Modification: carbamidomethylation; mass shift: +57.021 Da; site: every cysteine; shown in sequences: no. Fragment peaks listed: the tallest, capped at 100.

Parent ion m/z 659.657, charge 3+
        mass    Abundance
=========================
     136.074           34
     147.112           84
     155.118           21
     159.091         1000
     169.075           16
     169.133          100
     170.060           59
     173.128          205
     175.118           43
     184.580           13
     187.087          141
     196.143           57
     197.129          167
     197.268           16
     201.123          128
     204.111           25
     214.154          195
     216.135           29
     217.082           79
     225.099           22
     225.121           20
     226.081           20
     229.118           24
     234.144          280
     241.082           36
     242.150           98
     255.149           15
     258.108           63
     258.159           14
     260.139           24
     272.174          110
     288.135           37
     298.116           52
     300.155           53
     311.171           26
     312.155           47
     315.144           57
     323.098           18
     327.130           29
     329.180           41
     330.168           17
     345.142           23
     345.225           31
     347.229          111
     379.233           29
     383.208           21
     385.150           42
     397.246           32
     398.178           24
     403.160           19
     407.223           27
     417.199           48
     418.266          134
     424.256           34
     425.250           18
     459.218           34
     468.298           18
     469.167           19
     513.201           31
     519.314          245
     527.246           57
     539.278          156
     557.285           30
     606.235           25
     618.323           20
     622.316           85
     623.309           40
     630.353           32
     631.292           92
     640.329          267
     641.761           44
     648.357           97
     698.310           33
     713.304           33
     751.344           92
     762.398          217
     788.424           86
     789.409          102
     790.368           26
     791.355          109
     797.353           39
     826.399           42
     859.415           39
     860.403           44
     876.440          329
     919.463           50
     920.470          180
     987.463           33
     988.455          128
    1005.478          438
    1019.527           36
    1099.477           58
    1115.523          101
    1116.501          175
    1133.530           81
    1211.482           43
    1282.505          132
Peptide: QISIDTWQENNETALSK
Confidence in the match: 99%
Modified residues: none
Matched intensity: 63%
Bonds covered: 13 of 16
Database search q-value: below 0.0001
Source protein: P-loop containing nucleoside triphosphate hydrolase protein (SMACR_08099, A0A8S8ZKT5)
Species: Sordaria macrospora
Precursor neutral mass: 1975.949 Da
Peak assignments: [(147.112, "y1"), (159.091, "imm. W"), (201.123, "y4-NH3(2+)"), (214.154, "a2"), (216.135, "y2-H2O"), (217.082, "internal DT"), (225.121, "b2-NH3"), (229.118, "internal ID"), (234.144, "y2"), (242.150, "b2"), (258.108, "internal QE"), (260.139, "internal TW-CO"), (288.135, "internal TW"), (311.171, "b3-H2O"), (312.155, "b3-NH3"), (315.144, "internal WQ"), (327.130, "internal NET-H2O"), (329.180, "b3"), (330.168, "internal IDT"), (345.142, "internal NET"), (347.229, "y3"), (385.150, "internal DTW-H2O"), (403.160, "internal DTW"), (417.199, "internal SIDT"), (418.266, "y4"), (424.256, "b4-H2O"), (519.314, "y5"), (539.278, "b5-H2O"), (557.285, "b5"), (630.353, "y6-H2O"), (640.329, "b6-H2O"), (648.357, "y6"), (762.398, "y7"), (826.399, "b7-H2O"), (859.415, "y8-NH3"), (876.440, "y8"), (987.463, "y9-H2O"), (988.455, "y9-NH3"), (1005.478, "y9"), (1115.523, "y10-H2O"), (1116.501, "y10-NH3"), (1133.530, "y10")]

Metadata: In terms of species, the sample is from Sordaria macrospora. Experimental condition: strain: R19027 (wild type); genotype: wild type; genome: PRJNA391581; material: mycelium; time: 7 days; medium: BMM liquid medium; method: trypsin digestion, pH 8. The proteins had been digested by trypsin.